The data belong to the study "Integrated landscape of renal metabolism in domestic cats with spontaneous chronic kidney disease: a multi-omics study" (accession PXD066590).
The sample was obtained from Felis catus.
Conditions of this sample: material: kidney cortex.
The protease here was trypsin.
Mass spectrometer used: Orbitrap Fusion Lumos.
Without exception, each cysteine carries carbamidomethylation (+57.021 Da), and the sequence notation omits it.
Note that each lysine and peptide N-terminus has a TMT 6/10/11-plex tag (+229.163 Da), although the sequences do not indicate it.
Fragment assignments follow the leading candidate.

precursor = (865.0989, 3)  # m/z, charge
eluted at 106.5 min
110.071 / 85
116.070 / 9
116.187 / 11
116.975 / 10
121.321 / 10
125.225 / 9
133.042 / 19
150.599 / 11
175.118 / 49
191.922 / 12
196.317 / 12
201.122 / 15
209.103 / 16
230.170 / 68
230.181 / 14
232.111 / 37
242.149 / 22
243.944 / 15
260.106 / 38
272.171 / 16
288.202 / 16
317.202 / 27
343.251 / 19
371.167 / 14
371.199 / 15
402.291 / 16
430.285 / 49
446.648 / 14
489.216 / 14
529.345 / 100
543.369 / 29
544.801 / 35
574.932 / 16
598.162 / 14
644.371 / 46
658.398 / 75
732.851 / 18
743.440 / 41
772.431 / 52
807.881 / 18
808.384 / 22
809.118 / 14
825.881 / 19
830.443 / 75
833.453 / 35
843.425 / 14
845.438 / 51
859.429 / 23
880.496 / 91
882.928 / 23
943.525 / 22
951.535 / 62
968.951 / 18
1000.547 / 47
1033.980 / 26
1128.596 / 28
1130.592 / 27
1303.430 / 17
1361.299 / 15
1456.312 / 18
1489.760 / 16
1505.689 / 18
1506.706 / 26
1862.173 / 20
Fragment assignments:
| m/z | ion |
|---|---|
| 175.12 | y1 |
| 288.20 | y2 |
| 529.35 | y4 |
| 644.37 | y5 |
| 743.44 | y6 |
| 880.50 | y7 |
| 951.54 | y8 |
| 544.80 | y9^2 |
| 732.85 | y12^2 |
| 825.88 | y14^2 |
| 317.20 | b1 |
| 430.29 | b2 |
| 543.37 | b3 |
| 658.40 | b4 |
| 830.44 | b6 |
| 943.53 | b7 |
| 1000.55 | b8 |
| 1505.69 | b12 |
| 402.29 | a2 |
| 859.43 | precursor-NH3^3 |
| 209.10 | internal-HA |
| 242.15 | internal-LQ |
| 110.07 | immonium H |
| 133.04 | immonium C(cam) |
| 230.17 | intact tag |
Plausible peptides: {"SLLN(+0.98)GDIGECTDHAHVDLQLR": "99%"}
Formula: C106[13C]4H178N31[15N]O38S
Cleavages seen: 16 of 20
Species: Felis catus
Order not shown by the fragments: G5-D6, C10-D12, L18-Q19